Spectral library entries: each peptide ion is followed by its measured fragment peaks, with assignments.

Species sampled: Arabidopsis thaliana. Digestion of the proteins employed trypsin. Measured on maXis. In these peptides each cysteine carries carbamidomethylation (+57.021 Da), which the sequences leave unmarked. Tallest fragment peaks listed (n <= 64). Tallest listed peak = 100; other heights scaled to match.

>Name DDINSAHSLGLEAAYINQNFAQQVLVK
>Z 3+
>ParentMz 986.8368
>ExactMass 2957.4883
|mz|INTENSITY|annotation|
|:-:|:-:|:-:|
|246.181|35|y2|
|359.265|99|y3|
|458.333|41|y4|
|519.260|9|int YINQ|
|569.363|7|y5-NH3|
|586.391|52|y5|
|626.788|17|b12(2+)|
|644.852|19|y11(2+)|
|648.314|12||
|662.311|20|b13(2+)|
|683.331|8||
|689.333|7||
|697.832|62|b14(2+)|
|698.333|67|b14(2+)+i|
|701.396|24|y12(2+)|
|708.366|7||
|710.331|16||
|714.448|36|y6|
|721.339|7||
|765.364|23||
|770.349|14|b15-H2O(2+)|
|774.410|7|y13-NH3(2+)|
|779.360|100|b15(2+)|
|782.929|20|y13(2+)|
|785.488|72|y7|
|809.405|18||
|826.907|8|b16-H2O(2+)|
|835.902|42|b16(2+)|
|875.449|8||
|893.427|11||
|922.490|25||
|932.555|49|y8|
|948.407|36||
|950.412|9||
|953.432|7|b9|
|956.953|44|b18(2+)|
|981.160|50|parent-NH3(3+)|
|984.045|10||
|984.494|17||
|1013.976|12|b19(2+)|
|1021.555|7||
|1046.602|47|y9|
|1087.511|21|b20(2+)|
|1115.522|7||
|1123.023|17|b21(2+)|
|1174.656|27|y10|
|1251.581|32||
|1271.674|22|y11-NH3|
|1288.700|92|y11|
|1292.119|11|b24-NH3(2+)|
|1300.624|56|b24(2+)|
|1324.611|7||
|1348.161|12|b25-H2O(2+)|
|1357.669|22||
|1394.657|24|b14|
|1395.658|35|b14+i|
|1397.685|16|b26-H2O(2+)|
|1398.669|8||
|1401.785|28|y12|
|1406.704|26|b26(2+)|
|1425.781|17||
|1557.711|29|b15|
|1564.850|7|y13|
|1670.797|15|b16|
ID confidence: near certain

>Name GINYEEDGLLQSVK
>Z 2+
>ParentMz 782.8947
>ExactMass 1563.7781
|mz|INTENSITY|annotation|
|:-:|:-:|:-:|
|215.139|21||
|243.134|18||
|250.118|24||
|277.119|18||
|278.114|23||
|285.154|31|b3|
|316.151|33||
|333.213|25|y3|
|334.175|30||
|370.140|16||
|372.190|16||
|385.175|13||
|390.202|16||
|402.213|18||
|411.226|13||
|415.218|15||
|448.223|15|b4|
|461.272|16|y4|
|469.151|14||
|478.215|23||
|501.304|18||
|516.214|13||
|519.243|24||
|532.240|36||
|560.235|14|b5-NH3|
|574.356|22|y5|
|582.233|15||
|603.288|13||
|631.315|23||
|636.819|13||
|641.276|27||
|644.343|25||
|651.280|21||
|675.328|15||
|680.299|24||
|733.336|14||
|740.340|23||
|741.454|13||
|744.461|52|y7|
|759.378|45||
|771.407|14||
|773.885|15|parent-H2O(2+)|
|780.374|99||
|785.440|18||
|787.428|21||
|827.380|43||
|859.491|49|y8|
|872.447|20||
|933.415|36||
|942.403|85||
|959.488|14||
|971.512|22|y9-NH3|
|988.529|96|y9|
|1032.480|19||
|1043.448|63||
|1046.523|58||
|1117.574|100|y10|
|1119.514|40||
|1154.479|17||
|1172.494|19||
|1232.603|15||
|1280.628|44|y11|
|1319.563|42||
|1394.676|25|y12|
ID confidence: near certain